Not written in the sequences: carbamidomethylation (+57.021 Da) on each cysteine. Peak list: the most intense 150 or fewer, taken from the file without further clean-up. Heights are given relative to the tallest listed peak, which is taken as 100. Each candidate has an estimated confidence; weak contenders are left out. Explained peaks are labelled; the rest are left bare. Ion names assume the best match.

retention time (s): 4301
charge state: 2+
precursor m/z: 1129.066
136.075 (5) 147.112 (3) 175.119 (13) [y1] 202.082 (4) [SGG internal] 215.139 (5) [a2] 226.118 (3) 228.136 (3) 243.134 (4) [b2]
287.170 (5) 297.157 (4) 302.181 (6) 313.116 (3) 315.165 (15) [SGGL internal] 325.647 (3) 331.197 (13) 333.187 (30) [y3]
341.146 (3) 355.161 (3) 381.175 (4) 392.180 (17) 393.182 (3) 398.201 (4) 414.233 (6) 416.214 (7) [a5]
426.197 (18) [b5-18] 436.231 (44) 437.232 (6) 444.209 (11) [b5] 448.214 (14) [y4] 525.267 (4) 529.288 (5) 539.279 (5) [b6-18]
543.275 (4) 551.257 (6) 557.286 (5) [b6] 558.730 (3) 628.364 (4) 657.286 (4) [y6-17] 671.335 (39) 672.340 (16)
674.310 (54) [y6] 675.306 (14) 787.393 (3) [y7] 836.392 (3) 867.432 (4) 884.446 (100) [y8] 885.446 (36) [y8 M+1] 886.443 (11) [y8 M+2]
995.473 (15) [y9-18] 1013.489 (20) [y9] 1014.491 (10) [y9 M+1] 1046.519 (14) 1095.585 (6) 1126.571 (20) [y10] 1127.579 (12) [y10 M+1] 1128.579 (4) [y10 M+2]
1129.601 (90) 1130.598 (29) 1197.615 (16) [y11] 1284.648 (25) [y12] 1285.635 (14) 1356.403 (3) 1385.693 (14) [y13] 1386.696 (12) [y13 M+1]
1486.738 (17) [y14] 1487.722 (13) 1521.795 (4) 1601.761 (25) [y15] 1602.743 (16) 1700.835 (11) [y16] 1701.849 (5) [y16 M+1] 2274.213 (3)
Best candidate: LESGGLVDTTSALEPLPEDASR
Certainty: almost certain
Other candidates: nothing close
Modifications: none
Formula: C95H157N25O38
Calculated monoisotopic mass: 2256.1121 Da
Intensity explained: 56%
Cleavages seen: 16 of 21
Source protein: Uncharacterized protein (PHATRDRAFT_44659, B7FUU4)
Residues: 114-135
Order not shown by the fragments: L1-E2, S3-G5, P17-E18, A20-S21

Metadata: Organism: Phaeodactylum tricornutum. Experimental condition: strain: Pt1 CCMP2561; material: cells; time: 7 days. The peptides result from digestion with trypsin. Mass spectrometer: Q Exactive HF. Fragmentation method: HCD.